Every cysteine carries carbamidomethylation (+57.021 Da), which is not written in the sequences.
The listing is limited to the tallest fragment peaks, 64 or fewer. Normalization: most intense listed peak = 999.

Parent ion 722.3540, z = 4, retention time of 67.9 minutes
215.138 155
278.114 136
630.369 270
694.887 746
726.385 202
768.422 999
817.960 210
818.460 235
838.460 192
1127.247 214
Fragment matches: y(11)++ (630.37) | y(12)++ (694.89) | y(13)++ (768.42) | y(14)++ (817.96) | b(2) (278.11) | y(14)++ M+1 (818.46)
Proposed sequence: YNYQSDSSGSYVFECTVATVLALRR
Conf.: 0.60
Competing matches: none
Neutral mass: 2885.387 Da

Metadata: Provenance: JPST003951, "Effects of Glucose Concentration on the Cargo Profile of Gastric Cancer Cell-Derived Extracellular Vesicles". Species: Mus musculus. Conditions of this sample: strain: GAN-KP gastric cancer cells; material: extracellular vesicles from conditioned medium. The protease used was trypsin. MS used: Q Exactive.